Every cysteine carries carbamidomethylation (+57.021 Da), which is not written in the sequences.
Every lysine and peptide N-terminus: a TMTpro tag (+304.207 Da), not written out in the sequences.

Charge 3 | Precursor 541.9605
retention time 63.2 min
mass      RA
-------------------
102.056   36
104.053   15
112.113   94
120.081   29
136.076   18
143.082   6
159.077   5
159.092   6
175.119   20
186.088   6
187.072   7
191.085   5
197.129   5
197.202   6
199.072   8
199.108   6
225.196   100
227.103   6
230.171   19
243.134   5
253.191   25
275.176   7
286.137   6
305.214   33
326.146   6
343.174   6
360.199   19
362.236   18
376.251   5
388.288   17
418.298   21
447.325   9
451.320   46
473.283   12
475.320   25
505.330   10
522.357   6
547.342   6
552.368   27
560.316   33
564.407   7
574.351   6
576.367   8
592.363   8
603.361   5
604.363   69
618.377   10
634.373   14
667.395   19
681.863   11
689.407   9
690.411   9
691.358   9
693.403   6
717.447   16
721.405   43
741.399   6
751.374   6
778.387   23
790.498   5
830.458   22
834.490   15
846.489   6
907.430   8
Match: GIELESMSIGQR
Est. probability: 0.99
Modified residues: only the fixed ones
Molecular formula: C62[13C]7H119N17[15N]2O23S
Precursor mass error: -1.6 ppm
Matched intensity: 34%
Cleavages seen: 10 of 11
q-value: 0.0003
Observed mass: 1622.860 Da
Explained peaks:
  102.056 immonium E
  104.053 immonium M
  175.119 y1+
  305.214 cleaved tag
  343.174 y3-NH3+
  360.199 y3+
  362.236 b1+
  447.325 a2+
  473.283 y4+
  475.320 b2+
  560.316 y5+
  576.367 a3+
  604.363 b3+
  691.358 y6+
  717.447 b4+
  778.387 y7+
  846.489 b5+
  907.430 y8+

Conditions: The sample under study is from Arabidopsis thaliana. The study asks how autophagy contributes to acquired thermotolerance in Arabidopsis lacking the HSP70 co-chaperone FES1a. atg7 and atg7 fes1a seedlings were heat-acclimated, exposed to lethal heat stress and allowed to recover for 24 h, with unstressed seedlings as controls, in three biological replicates. Proteomes were compared by TMT quantitative proteomics. Sample conditions: material: seedlings; medium: MS solid medium. The peptides come from proteins digested with trypsin. These are HCD spectra acquired on Q Exactive HF.